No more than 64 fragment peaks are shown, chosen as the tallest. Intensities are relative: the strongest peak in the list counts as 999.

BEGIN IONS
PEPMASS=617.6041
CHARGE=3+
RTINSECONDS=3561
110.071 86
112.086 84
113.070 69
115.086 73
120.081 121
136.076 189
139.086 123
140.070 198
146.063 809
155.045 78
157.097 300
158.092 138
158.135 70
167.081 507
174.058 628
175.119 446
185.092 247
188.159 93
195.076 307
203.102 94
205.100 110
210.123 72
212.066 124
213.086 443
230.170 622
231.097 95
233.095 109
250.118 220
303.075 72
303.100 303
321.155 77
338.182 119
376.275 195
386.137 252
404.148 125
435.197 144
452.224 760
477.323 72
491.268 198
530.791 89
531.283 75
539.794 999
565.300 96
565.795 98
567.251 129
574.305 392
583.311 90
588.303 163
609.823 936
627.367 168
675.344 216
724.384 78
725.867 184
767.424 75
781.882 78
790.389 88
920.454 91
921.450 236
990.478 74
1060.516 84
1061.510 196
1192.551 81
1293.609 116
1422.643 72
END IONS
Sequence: [+42.0106]-METMAS[+79.9663]PGK[+229.1629]DNYR
Conf.: 0.99
Modified residues: acetylation on the N-terminus, phosphorylation on S6 and a TMT 6/10/11-plex tag on K9 | Formula: C71[13C]4H121N19[15N]O28PS2 | Calculated mass: 1849.7943 Da | Share of listed intensity explained: 66% | Taxon: Homo sapiens | Residues whose order the peaks leave open: M4-S6, G8-K9
Peaks accounted for: [(112.086, "imm R-NH3"), (136.076, "imm Y"), (146.063, "a1"), (158.092, "y1-NH3"), (174.058, "b1"), (175.119, "y1"), (203.102, "internal ET-CO"), (205.100, "internal TM-CO"), (213.086, "internal ET-H2O"), (230.170, "intact tag"), (231.097, "internal ET"), (233.095, "internal TM"), (303.100, "b2"), (321.155, "y2-NH3"), (338.182, "y2"), (386.137, "b3-H2O"), (404.148, "b3"), (435.197, "y3-NH3"), (452.224, "y3"), (491.268, "y6++"), (530.791, "y7-H2O++"), (531.283, "y7-NH3++"), (539.794, "y7++"), (567.251, "y4"), (574.305, "y8-H3PO4++"), (609.823, "y9-H3PO4++"), (627.367, "internal PGK[+229.1629]D"), (675.344, "y10-H3PO4++"), (725.867, "y11-H3PO4++"), (790.389, "y12-H3PO4++")]

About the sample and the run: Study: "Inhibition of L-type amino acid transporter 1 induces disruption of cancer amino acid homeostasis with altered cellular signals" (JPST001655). Biological source: Homo sapiens. Conditions of this sample: material: biliary tract cancer cells; strain: KKU-055; time: 30 min; extract: Fe(III)-IMAC phosphopeptide enrichment. Enzymatic digestion was performed using trypsin. Instrument: Q Exactive.